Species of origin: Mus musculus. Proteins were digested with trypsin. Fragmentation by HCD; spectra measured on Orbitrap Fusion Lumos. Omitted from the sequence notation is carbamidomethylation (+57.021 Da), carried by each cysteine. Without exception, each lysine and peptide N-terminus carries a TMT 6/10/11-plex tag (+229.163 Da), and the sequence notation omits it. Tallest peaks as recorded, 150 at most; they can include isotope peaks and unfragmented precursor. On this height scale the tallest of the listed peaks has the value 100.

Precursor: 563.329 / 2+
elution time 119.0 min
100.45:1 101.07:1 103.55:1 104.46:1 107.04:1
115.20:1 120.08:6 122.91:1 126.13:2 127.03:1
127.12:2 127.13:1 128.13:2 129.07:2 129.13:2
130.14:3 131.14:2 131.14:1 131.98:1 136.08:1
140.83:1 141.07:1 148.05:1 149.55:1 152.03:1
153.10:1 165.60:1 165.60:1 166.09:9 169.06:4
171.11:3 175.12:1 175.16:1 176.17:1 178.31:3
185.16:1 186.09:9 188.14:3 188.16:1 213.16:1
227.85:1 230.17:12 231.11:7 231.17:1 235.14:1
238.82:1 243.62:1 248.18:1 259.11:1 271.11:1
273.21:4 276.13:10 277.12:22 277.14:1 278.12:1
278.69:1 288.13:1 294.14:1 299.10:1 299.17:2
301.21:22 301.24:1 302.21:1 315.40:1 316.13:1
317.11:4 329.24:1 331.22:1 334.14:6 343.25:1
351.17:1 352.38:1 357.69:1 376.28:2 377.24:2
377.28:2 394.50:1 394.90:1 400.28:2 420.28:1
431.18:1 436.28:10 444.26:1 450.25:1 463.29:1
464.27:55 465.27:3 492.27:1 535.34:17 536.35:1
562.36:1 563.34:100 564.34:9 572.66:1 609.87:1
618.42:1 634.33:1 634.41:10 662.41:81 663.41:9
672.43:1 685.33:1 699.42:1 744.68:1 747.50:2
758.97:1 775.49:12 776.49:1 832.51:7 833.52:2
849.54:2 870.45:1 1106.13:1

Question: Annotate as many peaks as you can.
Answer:
ion	m/z
y1 +F	166.09
y2 +Q	294.14
y3 +G	351.17
b1 +A	301.21
b2 +Y	464.27
b4 +VV	662.41
b5 +L	775.49
b6 +G	832.51
y2-H2O	276.13
y2-NH3	277.12
y3-NH3	334.14
a1	273.21
a2	436.28
a3	535.34
a4	634.41
a5	747.50
internal-LG	171.11
internal-VL-CO	185.16
internal-GQ	186.09
internal-VL	213.16
internal-LGQ	299.17
imm. Q	101.07
imm. F	120.08
imm. Y	136.08
tag ion	230.17
reporter	126.13
reporter	127.12
reporter	127.13
reporter	128.13
reporter	129.13
reporter	130.14
reporter	131.14
reporter	131.14
tag ion iso1	231.17
y2-H2O iso1	277.14
y2-NH3 iso1	278.12
b1 iso1	302.21
b2 iso1	465.27
a3 iso1	536.35
b4 iso1	663.41
b5 iso1	776.49
b6 iso1	833.52

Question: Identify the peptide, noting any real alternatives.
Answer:
- AYVVLGQF, 0.99

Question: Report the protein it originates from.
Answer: Barrier-to-autointegration factor (Banf1, O54962), residues 42 to 49.

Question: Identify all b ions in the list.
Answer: b1, b2, b4, b5 and b6.

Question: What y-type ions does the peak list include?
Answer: y1, y2 and y3.